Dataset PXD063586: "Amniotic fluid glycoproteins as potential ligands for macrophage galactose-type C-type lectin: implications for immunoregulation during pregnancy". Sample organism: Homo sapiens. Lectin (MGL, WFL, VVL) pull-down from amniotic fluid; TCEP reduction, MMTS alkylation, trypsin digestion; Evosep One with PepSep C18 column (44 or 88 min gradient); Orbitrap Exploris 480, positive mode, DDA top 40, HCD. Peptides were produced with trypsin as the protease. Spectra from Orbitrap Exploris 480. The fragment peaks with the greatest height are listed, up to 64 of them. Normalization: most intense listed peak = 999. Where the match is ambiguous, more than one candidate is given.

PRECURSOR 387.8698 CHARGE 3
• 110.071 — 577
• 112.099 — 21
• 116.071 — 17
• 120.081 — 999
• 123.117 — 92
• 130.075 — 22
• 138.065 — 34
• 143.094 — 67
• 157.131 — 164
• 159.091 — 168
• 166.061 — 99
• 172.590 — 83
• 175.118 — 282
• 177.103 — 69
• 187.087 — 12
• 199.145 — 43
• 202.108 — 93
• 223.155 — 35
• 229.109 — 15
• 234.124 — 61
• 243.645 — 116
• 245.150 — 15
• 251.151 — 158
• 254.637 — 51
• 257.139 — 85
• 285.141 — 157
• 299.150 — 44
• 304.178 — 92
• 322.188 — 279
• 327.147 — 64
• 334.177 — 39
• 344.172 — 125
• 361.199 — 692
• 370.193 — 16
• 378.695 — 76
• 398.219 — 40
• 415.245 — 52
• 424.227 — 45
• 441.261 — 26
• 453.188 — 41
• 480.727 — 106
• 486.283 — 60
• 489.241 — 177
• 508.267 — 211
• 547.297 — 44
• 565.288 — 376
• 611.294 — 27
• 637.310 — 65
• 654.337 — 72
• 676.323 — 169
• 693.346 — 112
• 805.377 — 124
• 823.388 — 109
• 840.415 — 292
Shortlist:
1) AIHFQGFWR (almost certain, 99%)
Calculated monoisotopic mass: 1160.5879 Da; Error: -0.3 ppm; Share of listed intensity explained: 76%; Taxon: Homo sapiens; Measured neutral mass: 1160.588 Da; Peptide ends: one end was not made by the enzyme; Order not fixed by the main ion series: A1-I2
Fragment assignments: 110.071 = imm. H, 120.081 = imm. F, 157.131 = a2, 159.091 = imm. W, 172.590 = y2-NH3^2+, 175.118 = y1, 223.155 = internal-IH-CO, 251.151 = internal-IH, 254.637 = y3^2+, 304.178 = b3-H2O, 322.188 = b3, 344.172 = y2-NH3, 361.199 = y2, 398.219 = internal-IHF, 480.727 = y7-NH3^2+, 489.241 = y7^2+, 508.267 = y3, 565.288 = y4, 637.310 = b6-NH3, 654.337 = b6, 676.323 = y5-NH3, 693.346 = y5, 823.388 = y6-NH3, 840.415 = y6